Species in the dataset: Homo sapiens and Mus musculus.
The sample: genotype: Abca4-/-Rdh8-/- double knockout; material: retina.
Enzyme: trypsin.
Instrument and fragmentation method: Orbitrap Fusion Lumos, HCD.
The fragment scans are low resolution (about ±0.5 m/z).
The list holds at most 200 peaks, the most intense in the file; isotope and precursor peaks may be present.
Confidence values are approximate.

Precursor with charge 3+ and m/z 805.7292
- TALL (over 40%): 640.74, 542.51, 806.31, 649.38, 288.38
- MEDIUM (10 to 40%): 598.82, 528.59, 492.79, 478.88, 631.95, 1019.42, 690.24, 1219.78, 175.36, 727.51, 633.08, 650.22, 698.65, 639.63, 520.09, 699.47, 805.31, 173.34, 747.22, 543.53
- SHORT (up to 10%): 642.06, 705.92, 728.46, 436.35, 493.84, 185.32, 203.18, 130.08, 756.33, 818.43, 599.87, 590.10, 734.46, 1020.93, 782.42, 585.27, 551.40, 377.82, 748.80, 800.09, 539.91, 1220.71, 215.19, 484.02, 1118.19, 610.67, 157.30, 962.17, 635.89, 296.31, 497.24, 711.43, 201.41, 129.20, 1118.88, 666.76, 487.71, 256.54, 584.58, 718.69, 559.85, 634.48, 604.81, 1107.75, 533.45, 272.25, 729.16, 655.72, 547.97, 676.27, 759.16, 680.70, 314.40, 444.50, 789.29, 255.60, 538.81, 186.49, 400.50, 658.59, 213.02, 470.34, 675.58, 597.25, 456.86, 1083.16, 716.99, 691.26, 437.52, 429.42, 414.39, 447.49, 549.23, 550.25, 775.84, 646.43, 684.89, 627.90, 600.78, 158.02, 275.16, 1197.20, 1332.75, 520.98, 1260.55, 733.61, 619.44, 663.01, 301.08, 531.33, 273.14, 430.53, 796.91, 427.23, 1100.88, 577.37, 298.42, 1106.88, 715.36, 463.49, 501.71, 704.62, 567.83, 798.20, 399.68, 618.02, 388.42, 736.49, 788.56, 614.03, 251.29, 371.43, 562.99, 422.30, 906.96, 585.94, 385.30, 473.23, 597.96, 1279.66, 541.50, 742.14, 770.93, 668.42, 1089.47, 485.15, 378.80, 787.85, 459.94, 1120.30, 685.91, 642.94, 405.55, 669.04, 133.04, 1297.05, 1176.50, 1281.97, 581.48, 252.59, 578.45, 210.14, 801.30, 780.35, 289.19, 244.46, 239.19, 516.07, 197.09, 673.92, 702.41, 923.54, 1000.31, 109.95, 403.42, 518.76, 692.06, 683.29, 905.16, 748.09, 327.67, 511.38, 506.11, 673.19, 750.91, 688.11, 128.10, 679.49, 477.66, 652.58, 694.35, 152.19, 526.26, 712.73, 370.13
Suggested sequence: TTAC[Carbamidomethyl]YHHLVLTVGGSADTQDLR
Estimated confidence: high
Modifications: carbamidomethylation on C4 | Monoisotopic mass: 2414.1649 Da | Intensity explained: 35% | Backbone bonds with an ion: 13 of 21 | From protein: Regulator of G-protein signaling 9-binding protein (Rgs9bp, Q148R9) | Neutral mass: 2414.166 Da
Fragment annotation: 288.38 is y(2)+ | 531.33 is y(4)+ | 818.43 is y(7)+ | 1019.42 is y(10)+ | 1219.78 is y(12)+ | 1332.75 is y(13)+ | 203.18 is b(2)+ | 597.25 is b(5)+ | 436.35 is b(7)++ | 492.79 is b(8)++ | 542.51 is b(9)++ | 598.82 is b(10)++ | 649.38 is b(11)++ | 727.51 is b(13)++ | 756.33 is b(14)++ | 640.74 is b(11)-H2O++ | 690.24 is b(12)-H2O++ | 175.36 is y(1)+ or a(2)+ | 747.22 is y(6)+ or b(14)-H2O++ | 1220.71 is y(12)+ 13C